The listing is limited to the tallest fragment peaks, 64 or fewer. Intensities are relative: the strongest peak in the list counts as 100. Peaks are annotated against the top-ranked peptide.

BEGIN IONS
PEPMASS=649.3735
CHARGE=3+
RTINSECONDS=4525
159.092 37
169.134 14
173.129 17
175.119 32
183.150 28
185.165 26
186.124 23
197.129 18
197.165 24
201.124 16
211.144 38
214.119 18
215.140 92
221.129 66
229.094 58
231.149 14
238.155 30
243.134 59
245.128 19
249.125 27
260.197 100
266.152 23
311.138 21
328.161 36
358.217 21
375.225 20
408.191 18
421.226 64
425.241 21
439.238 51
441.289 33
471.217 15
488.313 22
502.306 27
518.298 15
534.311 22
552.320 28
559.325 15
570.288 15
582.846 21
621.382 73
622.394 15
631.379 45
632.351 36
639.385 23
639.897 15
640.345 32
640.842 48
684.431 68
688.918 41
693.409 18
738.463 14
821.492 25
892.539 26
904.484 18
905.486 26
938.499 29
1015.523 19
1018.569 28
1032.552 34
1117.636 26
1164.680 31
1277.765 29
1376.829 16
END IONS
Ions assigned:
  260.197 y2
  375.225 y3
  488.313 y4
  684.431 y6
  821.492 y7
  892.539 y8
  1164.680 y10
  582.846 y10^2+
  1277.765 y11
  639.385 y11^2+
  1376.829 y12
  688.918 y12^2+
  738.463 y13^2+
  243.134 b2
  471.217 b4
  570.288 b5
  215.140 a2
  328.161 internal-NNV
  425.241 internal-PVLD
Call: LENNVVLSK(cam)AHPVLDLK, probability 0.75
Precursor neutral mass: 1945.099 Da

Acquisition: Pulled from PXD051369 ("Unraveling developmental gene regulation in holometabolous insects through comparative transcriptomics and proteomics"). Biological source: Bombyx mori. Sample conditions: material: whole animal; time: egg, freshly laid (white); stage: egg. Protease used: trypsin. Instrument and fragmentation method: Orbitrap Exploris 480, HCD.